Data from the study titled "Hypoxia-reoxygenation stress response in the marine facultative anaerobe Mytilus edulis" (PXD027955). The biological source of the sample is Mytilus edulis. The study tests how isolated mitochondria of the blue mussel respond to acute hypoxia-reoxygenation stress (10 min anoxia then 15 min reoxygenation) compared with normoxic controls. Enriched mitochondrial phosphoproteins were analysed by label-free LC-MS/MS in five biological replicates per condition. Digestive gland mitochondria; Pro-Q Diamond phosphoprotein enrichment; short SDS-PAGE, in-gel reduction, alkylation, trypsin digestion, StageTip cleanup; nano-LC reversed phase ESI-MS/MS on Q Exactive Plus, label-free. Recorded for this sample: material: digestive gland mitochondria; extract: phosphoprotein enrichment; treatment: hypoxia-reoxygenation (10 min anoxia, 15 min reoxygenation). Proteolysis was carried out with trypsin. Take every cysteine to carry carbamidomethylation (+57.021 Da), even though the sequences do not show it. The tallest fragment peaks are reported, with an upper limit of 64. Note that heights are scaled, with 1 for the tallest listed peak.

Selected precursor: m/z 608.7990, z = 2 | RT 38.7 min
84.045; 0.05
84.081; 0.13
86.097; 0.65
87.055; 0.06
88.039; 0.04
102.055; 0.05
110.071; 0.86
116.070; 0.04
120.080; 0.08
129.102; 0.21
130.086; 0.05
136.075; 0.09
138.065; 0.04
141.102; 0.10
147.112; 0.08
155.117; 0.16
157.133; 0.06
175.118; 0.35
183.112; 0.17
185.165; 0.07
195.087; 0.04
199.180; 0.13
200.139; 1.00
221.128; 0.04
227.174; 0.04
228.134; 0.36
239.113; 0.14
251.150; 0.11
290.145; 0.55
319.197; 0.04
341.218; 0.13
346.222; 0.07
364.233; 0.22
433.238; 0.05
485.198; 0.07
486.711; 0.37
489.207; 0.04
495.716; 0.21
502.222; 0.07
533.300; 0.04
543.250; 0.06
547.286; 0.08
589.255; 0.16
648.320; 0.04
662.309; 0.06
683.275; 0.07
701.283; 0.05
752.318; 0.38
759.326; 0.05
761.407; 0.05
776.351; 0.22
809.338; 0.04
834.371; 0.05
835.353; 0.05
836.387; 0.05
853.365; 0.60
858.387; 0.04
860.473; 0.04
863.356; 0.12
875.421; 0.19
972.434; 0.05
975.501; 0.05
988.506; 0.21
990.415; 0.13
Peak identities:
* 175.118 = y1 +R
* 290.145 = y2 +D
* 502.222 = y4 +PD
* 589.255 = y5 +S
* 752.318 = y6 +Y
* 853.365 = y7 +T
* 990.415 = y8 +H
* 495.716 = y8^2
* 227.174 = b2 +LL
* 364.233 = b3 +H
* 485.198 = y4-NH3
* 835.353 = y7-H2O
* 486.711 = y8-H2O^2
* 543.250 = y9-H2O^2
* 346.222 = b3-H2O
* 199.180 = a2
* 239.113 = int. HT
* 251.150 = int. LH
* 489.207 = int. HTYS
* 86.097 = imm. L/I
* 88.039 = imm. D
* 110.071 = imm. H
* 136.075 = imm. Y
ID: LLHTYSPDDR
Match confidence: high
Monoisotopic mass: 1215.5884 Da
Explained intensity: 54%
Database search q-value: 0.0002
Likely also present: NILVNDNNTAK (2+), giving y1 147.112, b2 228.134, y3 319.197, b3 341.218, y4 433.238, y6 662.309, y7 776.351, y8 875.421, y9 988.506